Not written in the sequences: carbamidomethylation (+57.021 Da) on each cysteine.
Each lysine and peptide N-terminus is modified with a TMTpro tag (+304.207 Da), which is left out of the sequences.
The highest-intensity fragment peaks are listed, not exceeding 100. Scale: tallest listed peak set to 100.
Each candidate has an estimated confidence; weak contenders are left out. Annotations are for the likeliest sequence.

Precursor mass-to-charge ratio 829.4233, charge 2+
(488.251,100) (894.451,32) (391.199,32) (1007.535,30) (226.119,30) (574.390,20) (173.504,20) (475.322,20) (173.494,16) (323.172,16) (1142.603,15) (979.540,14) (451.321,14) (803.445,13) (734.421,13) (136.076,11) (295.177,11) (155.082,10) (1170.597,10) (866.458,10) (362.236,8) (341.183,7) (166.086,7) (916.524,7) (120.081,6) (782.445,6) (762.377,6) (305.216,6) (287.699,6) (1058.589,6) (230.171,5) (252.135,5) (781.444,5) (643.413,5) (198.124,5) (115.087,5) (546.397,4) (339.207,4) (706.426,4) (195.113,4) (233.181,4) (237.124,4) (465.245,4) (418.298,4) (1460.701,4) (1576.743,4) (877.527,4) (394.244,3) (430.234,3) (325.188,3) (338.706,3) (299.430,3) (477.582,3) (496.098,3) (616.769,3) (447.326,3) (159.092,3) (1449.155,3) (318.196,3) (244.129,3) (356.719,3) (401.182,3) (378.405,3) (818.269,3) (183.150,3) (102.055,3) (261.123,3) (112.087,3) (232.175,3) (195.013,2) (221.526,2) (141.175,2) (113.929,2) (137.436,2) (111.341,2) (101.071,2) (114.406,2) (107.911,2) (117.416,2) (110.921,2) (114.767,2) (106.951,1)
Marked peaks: 166.086 is y1+ +F | 237.124 is y2+ +A | 391.199 is y4+ +PG | 488.251 is y5+ +P | 362.236 is b1+ +G | 475.322 is b2+ +L | 574.390 is b3+ +V | 734.421 is b4+ +C | 894.451 is b5+ +C | 1007.535 is b6+ +L | 1170.597 is b7+ +Y | 447.326 is a2+ | 546.397 is a3+ | 706.426 is a4+ | 866.458 is a5+ | 979.540 is a6+ | 1142.603 is a7+ | 155.082 is internal PG | 195.113 is internal PP | 226.119 is internal PGA | 252.135 is internal PPG | 261.123 is internal YP | 323.172 is internal PPGA | 120.081 is imm(F) | 136.076 is imm(Y) | 305.216 is whole tag
Proposed peptides:
#1 GLVCCLYPPGAF | 99%
Mods: only the fixed ones | Molecular formula: C70[13C]7H117N15[15N]2O19S2 | Monoisotopic mass: 1656.8329 Da | Protein's organism: Mus musculus | Observed mass: 1656.832 Da | Specificity: one end was not made by the enzyme

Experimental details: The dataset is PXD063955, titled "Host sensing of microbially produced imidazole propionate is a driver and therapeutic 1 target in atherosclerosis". The sample was taken from Mus musculus. Digestion was done with trypsin. The spectra come from Orbitrap Fusion, and fragmentation was by HCD.